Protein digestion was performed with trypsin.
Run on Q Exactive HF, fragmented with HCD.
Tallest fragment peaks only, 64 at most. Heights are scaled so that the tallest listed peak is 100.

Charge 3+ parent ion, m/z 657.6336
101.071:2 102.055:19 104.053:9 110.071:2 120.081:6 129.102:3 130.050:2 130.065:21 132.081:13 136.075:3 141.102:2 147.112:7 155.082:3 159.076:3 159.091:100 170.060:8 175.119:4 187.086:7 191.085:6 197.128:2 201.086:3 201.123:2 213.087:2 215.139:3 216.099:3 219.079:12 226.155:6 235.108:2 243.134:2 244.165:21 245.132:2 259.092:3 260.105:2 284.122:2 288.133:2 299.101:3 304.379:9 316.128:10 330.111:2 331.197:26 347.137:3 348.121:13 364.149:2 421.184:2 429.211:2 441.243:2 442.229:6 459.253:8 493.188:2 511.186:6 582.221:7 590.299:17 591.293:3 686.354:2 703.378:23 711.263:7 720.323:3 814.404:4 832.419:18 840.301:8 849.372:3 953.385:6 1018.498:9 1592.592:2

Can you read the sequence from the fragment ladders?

Precursor neutral mass is 1969.879 Da (m/z 657.6336, charge state 3+).

Reading the y ions from the C-terminus, with water plus a proton (19.018) as the start:
y1 147.112: +128.094 = K
y2 244.165: +97.053 = P
y3 331.197: +87.032 = S
y4 459.253: +128.056 = Q
y5 590.299: +131.046 = M
y6 703.378: +113.079 = L/I
y7 832.419: +129.041 = E
y8 1018.498: +186.079 = W
Intact peptide (MH+) less the final y ion: 952.39 = a gap (residues unknown)

Beginning at a proton (1.007), read the b ions from the N-terminus:
b2 219.079: +218.072 = a mass that would fit A + M(+15.99), or M + S
b3 348.121: +129.042 = E
b4 511.186: +163.065 = Y
b5 582.221: +71.035 = A
b6 711.263: +129.042 = E
b7 840.301: +129.038 = E
b8 953.385: +113.084 = L/I

So far the sequence reads (218.072 Da)EYAEELWELMQSPK, with masses in place of the unread parts. Each L may be isoleucine.

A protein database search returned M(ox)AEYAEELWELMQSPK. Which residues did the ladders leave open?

218.072 = M(ox)A (calculated 218.073)
Its calculated mass is 1969.880 Da, and the precursor gives 1969.879.

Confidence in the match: very high, 99%
Annotation: imm W = 159.091, y3 = 331.197, y6 = 703.378, y2 = 244.165, imm E = 102.055, y7 = 832.419, y5 = 590.299, b3 = 348.121, b2 = 219.079, internal-WE = 316.128, y8 = 1018.498, imm M = 104.053, b7 = 840.301, y4 = 459.253, y1 = 147.112, b5 = 582.221, b6 = 711.263, b4 = 511.186, y4-NH3 = 442.229, a2 = 191.085, y2-H2O = 226.155, b8 = 953.385, y7-H2O = 814.404, internal-QS = 216.099, internal-AE = 201.086, b2-CH4SO = 155.082, y1-H2O = 129.102, internal-EL-CO = 215.139, imm Y = 136.075, internal-MQS = 347.137, internal-EE = 259.092, y6-NH3 = 686.354, internal-YA = 235.108, y4-H2O = 441.243, internal-MQ = 260.105, internal-WE-CO = 288.133, imm Q = 101.071, internal-EL = 243.134, internal-EYAE = 493.188, b3-CH4SO = 284.122, internal-ELW = 429.211, b3-H2O = 330.111, internal-AEY = 364.149, internal-LM = 245.132